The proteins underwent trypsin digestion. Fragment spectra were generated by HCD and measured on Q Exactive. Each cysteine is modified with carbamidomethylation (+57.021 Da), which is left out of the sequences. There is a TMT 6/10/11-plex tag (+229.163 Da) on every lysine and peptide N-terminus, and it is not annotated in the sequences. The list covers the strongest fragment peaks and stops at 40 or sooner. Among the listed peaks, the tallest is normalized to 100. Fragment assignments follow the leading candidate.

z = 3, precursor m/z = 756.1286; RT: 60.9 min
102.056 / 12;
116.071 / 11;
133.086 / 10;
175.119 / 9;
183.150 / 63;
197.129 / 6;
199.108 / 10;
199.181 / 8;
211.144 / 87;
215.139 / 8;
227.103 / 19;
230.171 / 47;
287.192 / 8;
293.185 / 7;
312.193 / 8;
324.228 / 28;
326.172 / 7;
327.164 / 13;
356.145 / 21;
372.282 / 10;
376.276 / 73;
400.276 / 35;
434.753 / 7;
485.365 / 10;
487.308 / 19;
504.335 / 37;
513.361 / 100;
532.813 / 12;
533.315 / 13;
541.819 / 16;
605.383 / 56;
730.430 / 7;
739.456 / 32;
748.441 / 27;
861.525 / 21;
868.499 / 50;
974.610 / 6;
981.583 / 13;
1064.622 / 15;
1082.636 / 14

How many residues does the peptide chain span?
The peptide has 16 residues.

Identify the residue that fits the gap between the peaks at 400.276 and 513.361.
A residue mass of 113.084, that of leucine or isoleucine (L/I), matches the observed gap of 113.085.

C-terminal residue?
Lysine, written K.

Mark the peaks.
[(376.276, "y1 +K"), (504.335, "y2 +Q"), (605.383, "y3 +T"), (748.441, "y4 +E(+14.02)"), (861.525, "y5 +L"), (974.610, "y6 +I"), (287.192, "b1 +G"), (400.276, "b2 +L"), (513.361, "b3 +L"), (739.456, "b5 +PE"), (868.499, "b6 +E"), (981.583, "b7 +L"), (1082.636, "b8 +T"), (487.308, "y2-17"), (730.430, "y4-18"), (1064.622, "b8-18"), (372.282, "a2"), (485.365, "a3"), (183.150, "int. LP-28"), (197.129, "int. LT-18"), (199.108, "int. TP"), (211.144, "int. LP"), (215.139, "int. LT"), (227.103, "int. PE"), (312.193, "int. LTP"), (324.228, "int. LLP"), (356.145, "int. PEE"), (102.056, "immonium E"), (230.171, "whole tag")]

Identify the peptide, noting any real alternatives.
GLLPEELTPLILE(+14.02)TQK (confidence 90%)

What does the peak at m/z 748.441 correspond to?
The peak at m/z 748.441 comes from y4, that is, the last 4 residues (ETQK), charge 1+.

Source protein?
Electron transfer flavoprotein subunit alpha, mitochondrial (Etfa, Q99LC5), residues 86 to 101.